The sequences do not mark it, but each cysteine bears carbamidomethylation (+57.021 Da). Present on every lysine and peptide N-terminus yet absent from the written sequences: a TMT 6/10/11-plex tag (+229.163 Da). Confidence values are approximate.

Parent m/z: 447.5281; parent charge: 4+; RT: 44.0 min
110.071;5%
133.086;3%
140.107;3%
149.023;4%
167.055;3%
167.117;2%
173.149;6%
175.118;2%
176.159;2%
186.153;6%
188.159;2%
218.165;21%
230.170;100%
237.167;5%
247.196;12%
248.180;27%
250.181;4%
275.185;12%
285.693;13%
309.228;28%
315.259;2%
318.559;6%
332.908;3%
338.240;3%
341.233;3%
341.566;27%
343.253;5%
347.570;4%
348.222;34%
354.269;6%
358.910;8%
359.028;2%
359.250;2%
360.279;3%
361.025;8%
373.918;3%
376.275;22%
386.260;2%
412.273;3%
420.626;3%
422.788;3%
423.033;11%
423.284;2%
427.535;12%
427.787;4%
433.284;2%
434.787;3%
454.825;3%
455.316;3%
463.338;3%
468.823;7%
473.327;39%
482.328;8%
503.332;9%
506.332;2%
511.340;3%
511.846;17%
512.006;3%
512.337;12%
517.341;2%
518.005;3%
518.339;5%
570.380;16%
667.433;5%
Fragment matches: {"y(1)": 376.275, "y(2)": 473.327, "y(2)++": 237.167, "y(3)": 570.380, "y(3)++": 285.693, "y(4)": 667.433, "b(1)": 343.253, "b(2)++": 250.181, "b(4)+++": 318.559, "y(1)-NH3": 359.250, "y(2)-H2O": 455.316, "b(2)-NH3": 482.328, "b(4)-NH3++": 468.823, "b(5)-H3PO4++": 511.846, "a(1)": 315.259, "p-H3PO4++++": 423.033, "intact tag": 230.170, "p-H3PO4++++ isotope": 423.284}
Rank 1: LRPKS(+79.97)PPPK (0.99)
Modifications: phosphorylation on S5 | Chemical formula: C71[13C]12H143N17[15N]3O20P | Intensity explained: 46% | Bond coverage: 7 of 8 | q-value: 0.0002 | Protein: N(6)-adenosine-methyltransferase non-catalytic subunit METTL14 (METTL14, Q9HCE5) | Residues: 395-403 | Taxon: Homo sapiens | Observed mass: 1786.083 Da

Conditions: The analysed material came from Homo sapiens. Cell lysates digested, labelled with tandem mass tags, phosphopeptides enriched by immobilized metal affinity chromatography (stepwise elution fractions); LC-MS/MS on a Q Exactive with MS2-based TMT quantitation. The sample was digested using trypsin. For these measurements the instrument was Q Exactive.